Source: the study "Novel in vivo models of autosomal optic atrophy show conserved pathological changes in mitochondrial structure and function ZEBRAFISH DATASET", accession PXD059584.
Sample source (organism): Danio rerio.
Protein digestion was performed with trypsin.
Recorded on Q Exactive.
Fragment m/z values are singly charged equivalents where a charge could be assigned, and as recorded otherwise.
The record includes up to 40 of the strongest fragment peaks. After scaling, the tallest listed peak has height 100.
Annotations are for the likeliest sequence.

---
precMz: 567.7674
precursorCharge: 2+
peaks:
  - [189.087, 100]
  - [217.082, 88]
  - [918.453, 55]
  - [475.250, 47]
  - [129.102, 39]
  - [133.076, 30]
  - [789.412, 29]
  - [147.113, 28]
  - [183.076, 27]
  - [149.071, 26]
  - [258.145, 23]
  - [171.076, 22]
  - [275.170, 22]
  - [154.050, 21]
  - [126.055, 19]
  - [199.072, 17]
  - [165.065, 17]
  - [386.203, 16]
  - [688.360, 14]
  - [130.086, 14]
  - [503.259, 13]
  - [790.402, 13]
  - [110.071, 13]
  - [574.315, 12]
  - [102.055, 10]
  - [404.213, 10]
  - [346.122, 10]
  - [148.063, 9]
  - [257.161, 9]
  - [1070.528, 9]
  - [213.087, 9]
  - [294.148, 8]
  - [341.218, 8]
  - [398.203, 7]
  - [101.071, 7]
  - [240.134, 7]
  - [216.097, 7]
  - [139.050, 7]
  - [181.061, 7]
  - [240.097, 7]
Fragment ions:
| m/z | ion |
|---|---|
| 147.11 | y1+ +K |
| 275.17 | y2+ +Q |
| 404.21 | y3+ +E |
| 475.25 | y4+ +A |
| 574.32 | y5+ +V |
| 688.36 | y6+ +N |
| 789.41 | y7+ +T |
| 918.45 | y8+ +E |
| 217.08 | b2+ +SE |
| 346.12 | b3+ +E |
| 129.10 | y1-H2O+ |
| 130.09 | y1-NH3+ |
| 257.16 | y2-H2O+ |
| 258.15 | y2-NH3+ |
| 386.20 | y3-H2O+ |
| 199.07 | b2-H2O+ |
| 189.09 | a2+ |
| 216.10 | int(TN) |
| 101.07 | Imm-Q |
| 102.06 | Imm-E |
First choice: SEETNVAEQK
Estimated confidence: firm
Modified residues: none; Formula: C45H75N13O21; Bonds covered: 8 of 9; Protein: cAMP-regulated phosphoprotein 19a (arpp19a, Q6PFV1); Protein positions: 6-15; Protein's organism: Danio rerio; Residues whose order the peaks leave open: S1-E2